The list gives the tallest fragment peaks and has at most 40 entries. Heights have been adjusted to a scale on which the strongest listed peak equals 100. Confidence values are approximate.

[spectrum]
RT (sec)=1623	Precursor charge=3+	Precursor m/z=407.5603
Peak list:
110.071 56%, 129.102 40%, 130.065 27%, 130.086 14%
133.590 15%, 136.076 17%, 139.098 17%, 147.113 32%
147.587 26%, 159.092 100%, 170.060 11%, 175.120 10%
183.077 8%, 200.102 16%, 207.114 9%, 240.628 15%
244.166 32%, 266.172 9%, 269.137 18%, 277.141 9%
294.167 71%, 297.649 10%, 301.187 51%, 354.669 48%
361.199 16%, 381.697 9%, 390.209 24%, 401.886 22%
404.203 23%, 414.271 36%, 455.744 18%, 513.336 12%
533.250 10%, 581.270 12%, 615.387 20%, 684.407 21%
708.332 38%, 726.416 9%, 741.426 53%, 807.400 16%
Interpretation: RHWGGNVLGPK, probability 99%
Chemical formula: C55H85N19O13
Calculated monoisotopic mass: 1219.6574 Da
Explained intensity: 77%
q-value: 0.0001
Measured neutral mass: 1219.659 Da
Order taken from the database: R1-H2
Peak annotations:
y1	147.113
y2	244.166
y3	301.187
y4	414.271
y5	513.336
y7	684.407
y8	741.426
b2	294.167
b2++	147.587
b3++	240.628
b4++	269.137
b5++	297.649
b6	708.332
b6++	354.669
b7	807.400
b7++	404.203
y1-H2O	129.102
y1-NH3	130.086
y9-NH3++	455.744
b2-NH3	277.141
a2	266.172
parent-NH3+++	401.886
immonium H	110.071
immonium W	159.092

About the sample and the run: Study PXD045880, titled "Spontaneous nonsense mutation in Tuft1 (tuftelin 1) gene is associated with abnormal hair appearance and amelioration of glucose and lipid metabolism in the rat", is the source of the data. The sample comes from Rattus norvegicus. Sample details: strain: BXH6 recombinant inbred; material: liver; genotype: Tuft1 nonsense mutant. Protein cleavage by trypsin. Peptides were fragmented with HCD and the spectra were recorded on Orbitrap Exploris 480.